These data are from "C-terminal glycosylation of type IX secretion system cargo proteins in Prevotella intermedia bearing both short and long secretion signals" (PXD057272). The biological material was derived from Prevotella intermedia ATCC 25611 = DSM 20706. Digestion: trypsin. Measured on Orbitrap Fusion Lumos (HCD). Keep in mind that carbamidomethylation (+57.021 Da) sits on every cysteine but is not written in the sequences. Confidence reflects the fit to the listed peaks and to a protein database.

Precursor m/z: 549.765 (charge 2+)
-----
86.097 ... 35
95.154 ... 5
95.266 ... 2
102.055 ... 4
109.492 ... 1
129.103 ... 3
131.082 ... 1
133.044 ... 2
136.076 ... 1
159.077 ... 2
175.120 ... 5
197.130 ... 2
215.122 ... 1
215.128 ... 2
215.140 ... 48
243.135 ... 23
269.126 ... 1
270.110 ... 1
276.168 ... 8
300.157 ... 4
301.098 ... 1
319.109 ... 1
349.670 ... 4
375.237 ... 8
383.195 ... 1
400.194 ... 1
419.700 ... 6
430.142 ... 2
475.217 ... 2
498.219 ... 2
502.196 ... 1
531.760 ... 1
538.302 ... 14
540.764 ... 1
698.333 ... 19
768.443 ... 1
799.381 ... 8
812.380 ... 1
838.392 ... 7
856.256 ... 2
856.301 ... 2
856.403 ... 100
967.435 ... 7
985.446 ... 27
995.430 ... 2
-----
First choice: LEGTCYVTR (confidence 99%)
Modified residues: only the fixed ones | Calculated monoisotopic mass: 1097.5175 Da | Intensity explained: 91% | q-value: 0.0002 | Measured neutral mass: 1097.515 Da | Residues whose order the peaks leave open: none
Ion assignments:
86.097: Imm-L/I
102.055: Imm-E
131.082: internal GT-CO
133.044: Imm-C(cam)
136.076: Imm-Y
159.077: internal GT
175.120: y1
215.140: a2
243.135: b2
276.168: y2
300.157: b3
301.098: internal GTC-H2O
319.109: internal GTC
349.670: y5²⁺
375.237: y3
383.195: b4-H2O
400.194: y6²⁺
419.700: y7-H2O²⁺
538.302: y4
540.764: p-H2O²⁺
698.333: y5
799.381: y6
838.392: y7-H2O
856.403: y7
967.435: y8-H2O
985.446: y8